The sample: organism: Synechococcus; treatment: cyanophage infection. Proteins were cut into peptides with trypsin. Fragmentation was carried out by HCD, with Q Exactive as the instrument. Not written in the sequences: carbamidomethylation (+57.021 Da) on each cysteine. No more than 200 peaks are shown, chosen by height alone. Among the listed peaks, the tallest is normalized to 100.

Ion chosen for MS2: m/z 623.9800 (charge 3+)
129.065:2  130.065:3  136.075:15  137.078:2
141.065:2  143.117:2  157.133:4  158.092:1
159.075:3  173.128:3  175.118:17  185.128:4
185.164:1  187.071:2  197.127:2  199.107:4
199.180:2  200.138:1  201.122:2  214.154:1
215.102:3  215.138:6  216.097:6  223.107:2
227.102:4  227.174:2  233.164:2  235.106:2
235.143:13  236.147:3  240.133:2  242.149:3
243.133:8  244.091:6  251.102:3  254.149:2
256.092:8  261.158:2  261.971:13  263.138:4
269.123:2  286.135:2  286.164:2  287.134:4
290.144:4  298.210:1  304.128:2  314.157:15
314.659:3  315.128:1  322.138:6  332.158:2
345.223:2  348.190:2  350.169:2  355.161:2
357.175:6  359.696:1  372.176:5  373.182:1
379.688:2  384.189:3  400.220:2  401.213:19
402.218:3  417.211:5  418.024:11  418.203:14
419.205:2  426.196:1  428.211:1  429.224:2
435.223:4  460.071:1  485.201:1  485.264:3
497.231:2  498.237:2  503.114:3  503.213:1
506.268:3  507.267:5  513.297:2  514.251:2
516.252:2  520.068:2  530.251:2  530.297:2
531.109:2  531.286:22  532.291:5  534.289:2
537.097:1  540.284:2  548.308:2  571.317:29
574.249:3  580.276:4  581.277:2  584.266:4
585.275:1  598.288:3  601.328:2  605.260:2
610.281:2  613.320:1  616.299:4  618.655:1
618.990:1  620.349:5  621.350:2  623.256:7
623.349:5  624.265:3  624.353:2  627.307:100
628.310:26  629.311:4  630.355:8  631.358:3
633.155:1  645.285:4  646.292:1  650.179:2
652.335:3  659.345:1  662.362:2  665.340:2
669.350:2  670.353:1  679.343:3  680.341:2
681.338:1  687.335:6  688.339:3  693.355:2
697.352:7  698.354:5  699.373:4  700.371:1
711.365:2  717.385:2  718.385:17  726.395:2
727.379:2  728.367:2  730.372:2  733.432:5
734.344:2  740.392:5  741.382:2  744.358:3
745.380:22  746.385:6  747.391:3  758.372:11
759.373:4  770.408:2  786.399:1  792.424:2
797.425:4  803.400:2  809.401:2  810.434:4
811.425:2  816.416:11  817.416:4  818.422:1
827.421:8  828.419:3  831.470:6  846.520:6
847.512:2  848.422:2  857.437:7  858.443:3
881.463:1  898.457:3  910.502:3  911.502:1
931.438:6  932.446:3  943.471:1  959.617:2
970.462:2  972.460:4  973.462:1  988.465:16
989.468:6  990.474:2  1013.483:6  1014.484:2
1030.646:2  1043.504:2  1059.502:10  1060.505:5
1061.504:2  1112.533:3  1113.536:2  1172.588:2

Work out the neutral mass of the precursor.
From (m/z − 1.00728) × 3 we get 1868.918 Da.

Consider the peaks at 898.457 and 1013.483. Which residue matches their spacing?
The observed gap, 115.026, agrees with the residue mass of aspartate (D), 115.027.

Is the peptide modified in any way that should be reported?
No modification to report.

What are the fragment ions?
175.12 y1, 401.21 y3, 530.25 y4, 627.31 y5, 314.16 y5^2, 740.39 y6, 827.42 y7, 898.46 y8, 1013.48 y9, 243.13 b2, 372.18 b3, 616.30 b5, 687.34 b6, 758.37 b7, 857.44 b8, 972.46 b9, 1043.50 b10, 158.09 y1-NH3, 287.13 y2-NH3, 384.19 y3-NH3, 610.28 y5-NH3, 598.29 b5-H2O, 1112.53 b11-H2O, 215.14 a2, 659.35 a6, 730.37 a7, 242.15 internal-AAV, 357.18 internal-AAVD, 503.21 internal-EELM, 314.66 y5^2 iso1, 373.18 b3 iso1, 402.22 y3 iso1, 628.31 y5 iso1, 629.31 y5 iso2, 688.34 b6 iso1, 759.37 b7 iso1, 828.42 y7 iso1, 858.44 b8 iso1, 973.46 b9 iso1, 1014.48 y9 iso1, 1113.54 b11-H2O iso1

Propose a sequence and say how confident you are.
IEELMAAVDASIPEPER
P(correct): 99%

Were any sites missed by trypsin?
None were missed.